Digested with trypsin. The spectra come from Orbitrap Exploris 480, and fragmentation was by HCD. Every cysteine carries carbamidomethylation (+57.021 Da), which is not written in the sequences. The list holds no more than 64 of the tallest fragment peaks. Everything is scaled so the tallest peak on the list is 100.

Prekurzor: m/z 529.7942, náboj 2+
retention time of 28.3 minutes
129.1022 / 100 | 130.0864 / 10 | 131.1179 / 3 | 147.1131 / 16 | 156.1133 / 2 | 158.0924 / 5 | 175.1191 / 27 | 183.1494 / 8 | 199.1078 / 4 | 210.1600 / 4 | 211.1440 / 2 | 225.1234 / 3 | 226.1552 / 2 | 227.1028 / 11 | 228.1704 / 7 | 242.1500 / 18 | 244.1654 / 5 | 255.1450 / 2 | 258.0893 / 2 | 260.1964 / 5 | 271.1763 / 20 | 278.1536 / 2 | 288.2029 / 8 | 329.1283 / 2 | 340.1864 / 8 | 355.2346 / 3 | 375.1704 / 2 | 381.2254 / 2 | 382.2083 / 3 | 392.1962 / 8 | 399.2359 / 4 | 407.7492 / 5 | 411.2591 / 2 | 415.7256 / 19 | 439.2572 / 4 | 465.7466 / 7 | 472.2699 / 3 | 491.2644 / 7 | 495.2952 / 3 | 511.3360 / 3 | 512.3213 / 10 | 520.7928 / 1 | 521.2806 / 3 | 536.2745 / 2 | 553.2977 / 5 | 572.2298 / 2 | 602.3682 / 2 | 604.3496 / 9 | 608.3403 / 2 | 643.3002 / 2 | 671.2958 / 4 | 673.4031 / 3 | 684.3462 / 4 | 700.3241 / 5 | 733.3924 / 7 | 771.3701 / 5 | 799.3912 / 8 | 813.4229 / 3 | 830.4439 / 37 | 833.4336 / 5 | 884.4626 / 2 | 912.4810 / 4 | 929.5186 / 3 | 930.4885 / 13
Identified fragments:
147.1131  y1 +K
260.1964  y2 +L
602.3682  y5 +WGV
673.4031  y6 +A
833.4336  y7 +C
930.4885  y8 +P
465.7466  y8²⁺
226.1552  b2 +KP
643.3002  b5 +CAW
700.3241  b6 +G
799.3912  b7 +V
912.4810  b8 +L
129.1022  y1-H2O
130.0864  y1-NH3
520.7928  precursor-H2O²⁺
521.2806  precursor-NH3²⁺
Proposed peptide: KPCAWGVLK 0.99
Modified residues: only the fixed ones
Elemental formula: C49H79N13O11S
Calculated monoisotopic mass: 1057.5743 Da
Bond coverage: 8 of 8